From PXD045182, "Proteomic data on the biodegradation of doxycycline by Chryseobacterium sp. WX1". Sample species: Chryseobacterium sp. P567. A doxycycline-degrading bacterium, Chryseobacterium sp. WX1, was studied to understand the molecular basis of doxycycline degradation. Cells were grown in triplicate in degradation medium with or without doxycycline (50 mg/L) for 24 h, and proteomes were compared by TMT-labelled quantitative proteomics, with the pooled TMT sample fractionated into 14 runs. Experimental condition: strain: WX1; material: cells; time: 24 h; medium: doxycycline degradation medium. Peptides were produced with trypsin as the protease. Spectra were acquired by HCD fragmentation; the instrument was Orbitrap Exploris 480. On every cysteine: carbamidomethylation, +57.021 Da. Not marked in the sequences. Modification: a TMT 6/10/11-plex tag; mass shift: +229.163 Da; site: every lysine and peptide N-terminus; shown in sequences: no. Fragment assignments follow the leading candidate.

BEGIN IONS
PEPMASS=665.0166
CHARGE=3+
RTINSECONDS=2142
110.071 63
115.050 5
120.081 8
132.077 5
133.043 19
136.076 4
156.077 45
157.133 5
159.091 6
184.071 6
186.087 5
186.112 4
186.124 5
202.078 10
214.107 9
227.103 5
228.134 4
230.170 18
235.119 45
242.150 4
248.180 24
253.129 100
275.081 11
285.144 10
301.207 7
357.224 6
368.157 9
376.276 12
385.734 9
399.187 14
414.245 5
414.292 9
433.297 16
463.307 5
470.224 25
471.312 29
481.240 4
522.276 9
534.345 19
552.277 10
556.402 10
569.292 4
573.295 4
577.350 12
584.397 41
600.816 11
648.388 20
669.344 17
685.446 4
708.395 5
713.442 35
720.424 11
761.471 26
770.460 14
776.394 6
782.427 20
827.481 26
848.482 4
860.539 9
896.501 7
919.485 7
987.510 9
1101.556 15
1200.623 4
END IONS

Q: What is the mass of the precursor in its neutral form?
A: A neutral mass of 1992.028 Da follows from (m/z − 1.00728) × 3.

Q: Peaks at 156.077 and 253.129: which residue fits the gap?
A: The interval measures 97.052 and matches proline (P), residue mass 97.053.

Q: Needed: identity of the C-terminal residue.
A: Histidine, symbol H.

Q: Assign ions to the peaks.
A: y1 +H at 156.077; y2 +P at 253.129; y3 +D at 368.157; y4 +L at 481.240; y5 +A at 552.277; b1 +A at 301.207; b2 +L at 414.292; b3 +G at 471.312; b4 +I at 584.397; b5 +E at 713.442; b6 +G at 770.460; b7 +G at 827.481; b8 +C at 987.510; b9 +N at 1101.556; b10 +V at 1200.623; y2-18 at 235.119; y7-17 at 776.394; a4 at 556.402; a5 at 685.446; internal GG at 115.050; internal VQ at 228.134; internal QL at 242.150; internal CN at 275.081; imm. H at 110.071; imm. C(cam) at 133.043; cleaved tag at 230.170

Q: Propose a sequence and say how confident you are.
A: ALGIEGGCNVQLALDPH, 0.99

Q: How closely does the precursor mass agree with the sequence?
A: Calculated m/z: 665.0173; error: -1.1 ppm.